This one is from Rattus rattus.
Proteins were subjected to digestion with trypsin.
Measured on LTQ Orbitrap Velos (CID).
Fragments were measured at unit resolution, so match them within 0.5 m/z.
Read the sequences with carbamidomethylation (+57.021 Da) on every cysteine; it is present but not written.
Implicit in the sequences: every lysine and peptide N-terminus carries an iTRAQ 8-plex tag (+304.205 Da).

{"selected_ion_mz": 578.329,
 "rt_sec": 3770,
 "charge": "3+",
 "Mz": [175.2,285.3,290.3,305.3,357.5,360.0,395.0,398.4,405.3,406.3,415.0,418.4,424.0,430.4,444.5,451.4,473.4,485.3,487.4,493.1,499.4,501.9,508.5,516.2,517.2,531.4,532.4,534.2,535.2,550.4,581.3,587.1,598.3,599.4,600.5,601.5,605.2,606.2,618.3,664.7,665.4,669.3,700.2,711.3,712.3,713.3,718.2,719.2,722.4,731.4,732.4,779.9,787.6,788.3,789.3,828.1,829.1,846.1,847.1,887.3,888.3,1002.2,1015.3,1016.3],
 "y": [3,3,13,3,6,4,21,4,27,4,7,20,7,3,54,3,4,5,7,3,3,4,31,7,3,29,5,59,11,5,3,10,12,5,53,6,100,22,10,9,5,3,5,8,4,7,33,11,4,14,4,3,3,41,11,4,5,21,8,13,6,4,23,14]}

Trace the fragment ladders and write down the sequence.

Neutral precursor mass: 1731.965 Da, from m/z 578.329 at charge 3+.

y series read C-terminus first; origin at water plus a proton (19.018):
y1 175.2: +156.2 = R
y2 290.3: +115.1 = D
y3 405.3: +115.0 = D
y4 534.2: +128.9 = E
y5 605.2: +71.0 = A
y6 718.2: +113.0 = L/I
y7 846.1: +127.9 = Q
From: last y ion; to: whole peptide (MH+); difference: 886.9 = an unassigned stretch

Start at 1.007 (a proton) and follow the b series from the N-terminus:
b1 418.4: +417.4 = L/I with the terminal +304.21
b2 531.4: +113.0 = L/I
b3 618.3: +86.9 = S
b4 731.4: +113.1 = L/I
b5 788.3: +56.9 = G
b6 887.3: +99.0 = V
b7 1015.3: +128.0 = Q

The spectrum matches LLSLGVQLAEDDR, whose calculated mass is 1731.967 Da. The masses do not tell L from I, so that choice is not read from the ladders.

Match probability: 0.99
Matched peaks:
y1 175.2
y2 290.3
y3 405.3
y4 534.2
y5 605.2
y6 718.2
y7 846.1
y8^2 473.4
y9^2 501.9
b1 418.4
b2 531.4
b3 618.3
b4 731.4
b5 788.3
b6 887.3
b6^2 444.5
b7 1015.3
b7^2 508.5
b9^2 600.5
b10^2 664.7
b11^2 722.4
b12^2 779.9
y4-18 516.2
y5-18 587.1
y3 isotope 406.3
b2 isotope 532.4
y4 isotope 535.2
y5 isotope 606.2
y6 isotope 719.2
b4 isotope 732.4
b5 isotope 789.3
y7 isotope 847.1
b6 isotope 888.3
b7 isotope 1016.3